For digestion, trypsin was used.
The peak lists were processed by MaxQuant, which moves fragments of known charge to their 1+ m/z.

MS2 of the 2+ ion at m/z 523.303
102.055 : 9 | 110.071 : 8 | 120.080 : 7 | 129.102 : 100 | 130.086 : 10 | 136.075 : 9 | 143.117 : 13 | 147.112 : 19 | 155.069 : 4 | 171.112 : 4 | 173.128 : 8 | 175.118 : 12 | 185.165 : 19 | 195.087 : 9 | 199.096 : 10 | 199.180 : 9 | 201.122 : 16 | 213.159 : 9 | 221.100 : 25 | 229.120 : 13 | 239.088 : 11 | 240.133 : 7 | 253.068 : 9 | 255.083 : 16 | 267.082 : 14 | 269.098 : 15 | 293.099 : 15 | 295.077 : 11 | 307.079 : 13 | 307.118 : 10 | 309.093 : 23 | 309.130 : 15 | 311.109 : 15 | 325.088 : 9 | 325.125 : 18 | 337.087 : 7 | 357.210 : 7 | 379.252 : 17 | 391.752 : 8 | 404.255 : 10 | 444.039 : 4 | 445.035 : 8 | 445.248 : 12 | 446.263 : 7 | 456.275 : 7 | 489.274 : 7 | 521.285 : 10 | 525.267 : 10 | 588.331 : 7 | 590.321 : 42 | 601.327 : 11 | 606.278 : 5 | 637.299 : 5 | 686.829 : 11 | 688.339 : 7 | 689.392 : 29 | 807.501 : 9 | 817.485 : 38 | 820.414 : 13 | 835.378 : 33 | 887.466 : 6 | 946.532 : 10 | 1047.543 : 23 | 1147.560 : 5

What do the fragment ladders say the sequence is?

The precursor's neutral mass is 1044.591 Da, given m/z 523.303 and charge 2+.

y series | from C-terminus | start H2O + H+ (19.018):
y1 175.118: +156.100 = R
y? 489.274: +314.156 = possibly K + W, or Q + W
y? 590.321: +101.047 = T
y? 689.392: +99.071 = V
y? 817.485: +128.093 = K
y? 946.532: +129.047 = E
Subtract the last y ion from the whole peptide (MH+): 99.07 = V

b-ion series, N-terminus onward, starting at 1.007 (a proton):
b2 229.120: +228.113 = possibly D + L/I, or E + V, or M + P
b3 357.210: +128.090 = K
b4 456.275: +99.065 = V

Partial sequence: VEKVT(314.156 Da)R.

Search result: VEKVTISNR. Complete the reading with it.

ISN accounts for the 314.156 gap (calc. 314.159).
Whole peptide: calculated 1044.593 Da, measured 1044.591.

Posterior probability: 99%
Assigned peaks: 590.321 -> y5, 817.485 -> y7, 689.392 -> y6, 201.122 -> a2, 229.120 -> b2, 175.118 -> y1, 946.532 -> y8, 102.055 -> immonium E, 489.274 -> y4, 357.210 -> b3, 456.275 -> b4